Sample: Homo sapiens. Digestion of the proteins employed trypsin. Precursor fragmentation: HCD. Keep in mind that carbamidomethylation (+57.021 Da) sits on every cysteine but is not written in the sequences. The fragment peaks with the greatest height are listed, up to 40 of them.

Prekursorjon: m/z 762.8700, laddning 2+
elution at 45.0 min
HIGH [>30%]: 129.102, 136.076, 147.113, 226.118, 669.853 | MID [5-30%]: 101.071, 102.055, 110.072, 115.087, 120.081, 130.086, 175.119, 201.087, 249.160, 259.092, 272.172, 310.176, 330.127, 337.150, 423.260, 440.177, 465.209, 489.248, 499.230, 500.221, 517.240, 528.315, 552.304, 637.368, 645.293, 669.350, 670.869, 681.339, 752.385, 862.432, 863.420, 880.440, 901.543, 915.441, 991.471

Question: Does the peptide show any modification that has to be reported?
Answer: Yes. Present: cyclisation to pyroglutamate on the N-terminus.

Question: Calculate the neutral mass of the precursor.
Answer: Result 1523.725 Da; calc: (m/z − 1.00728) × 2.

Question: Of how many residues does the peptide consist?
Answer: The peptide has 12 residues.

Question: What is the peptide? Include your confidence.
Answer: [-17.0265]-QNKYQQAEELYK
Confidence: very high, 99%

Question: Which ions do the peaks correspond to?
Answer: 101.071 = immonium Q | 102.055 = immonium E | 129.102 = y1-H2O | 130.086 = y1-NH3 | 136.076 = immonium Y | 147.113 = y1 | 201.087 = internal AE | 259.092 = internal EE | 310.176 = y2 | 330.127 = internal AEE | 337.150 = b3-NH3 | 423.260 = y3 | 489.248 = a4 | 499.230 = b4-H2O | 517.240 = b4 | 552.304 = y4 | 645.293 = b5 | 681.339 = y5 | 752.385 = y6 | 862.432 = y7-H2O | 863.420 = y7-NH3 | 880.440 = y7 | 991.471 = y8-NH3

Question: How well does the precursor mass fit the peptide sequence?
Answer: The theoretical m/z is 762.8701, which gives an error of -0.1 ppm.

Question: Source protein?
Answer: Kinesin light chain 3 (KLC3, Q6P597), residues 388 to 399.